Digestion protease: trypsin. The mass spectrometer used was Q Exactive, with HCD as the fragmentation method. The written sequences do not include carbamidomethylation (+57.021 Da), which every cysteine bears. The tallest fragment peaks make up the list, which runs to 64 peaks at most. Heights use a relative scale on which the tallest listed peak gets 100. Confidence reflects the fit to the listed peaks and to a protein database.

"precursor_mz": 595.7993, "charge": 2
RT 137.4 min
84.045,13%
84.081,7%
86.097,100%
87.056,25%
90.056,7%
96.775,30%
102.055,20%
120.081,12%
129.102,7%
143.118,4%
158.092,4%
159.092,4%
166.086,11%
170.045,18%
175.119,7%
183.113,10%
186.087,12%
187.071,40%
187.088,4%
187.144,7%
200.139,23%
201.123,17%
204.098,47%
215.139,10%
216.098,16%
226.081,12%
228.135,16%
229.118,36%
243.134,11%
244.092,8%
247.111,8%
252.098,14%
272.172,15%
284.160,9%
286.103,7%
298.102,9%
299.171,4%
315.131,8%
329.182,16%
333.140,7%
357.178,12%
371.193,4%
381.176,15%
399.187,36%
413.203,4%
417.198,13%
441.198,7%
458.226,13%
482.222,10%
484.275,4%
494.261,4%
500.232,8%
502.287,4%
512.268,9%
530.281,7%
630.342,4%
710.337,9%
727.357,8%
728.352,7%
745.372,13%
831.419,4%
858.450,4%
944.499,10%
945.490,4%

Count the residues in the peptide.
Residue count: 11.

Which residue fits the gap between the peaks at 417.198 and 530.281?
The match is leucine or isoleucine (L/I): gap 113.083, residue mass 113.084.

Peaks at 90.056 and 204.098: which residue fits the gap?
Gap 114.042: asparagine (N), residue mass 114.043.

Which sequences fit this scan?
IDSTITNLENA (0.99)

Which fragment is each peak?
m/z 84.05: imm E-H2O
m/z 86.10: imm L/I
m/z 87.06: imm N
m/z 90.06: y1
m/z 102.06: imm E
m/z 186.09: y2-H2O
m/z 187.07: y2-NH3
m/z 187.14: internal TI-CO
m/z 200.14: internal NL-CO
m/z 201.12: a2
m/z 204.10: y2
m/z 215.14: internal TI
m/z 216.10: internal TN
m/z 226.08: internal EN-H2O
m/z 228.14: internal NL
m/z 229.12: b2
m/z 243.13: internal LE
m/z 244.09: internal EN
m/z 315.13: y3-H2O
m/z 329.18: internal ITN
m/z 333.14: y3
m/z 357.18: internal NLE
m/z 399.19: b4-H2O
m/z 417.20: b4
m/z 458.23: internal TNLE
m/z 502.29: a5
m/z 512.27: b5-H2O
m/z 530.28: b5
m/z 727.36: b7-H2O
m/z 728.35: b7-NH3
m/z 745.37: b7
m/z 858.45: b8

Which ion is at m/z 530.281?
Ion: b5. m/z: 530.281. Corresponds to the first 5 residues (IDSTI), charge 1+.

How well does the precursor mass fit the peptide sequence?
The error is +1.2 ppm, given a calculated m/z of 595.7986.

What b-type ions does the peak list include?
b2, b4, b5, b7 and b8.

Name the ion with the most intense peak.
The ion at m/z 86.097 is imm L/I, corresponding to the immonium ion of leucine or isoleucine.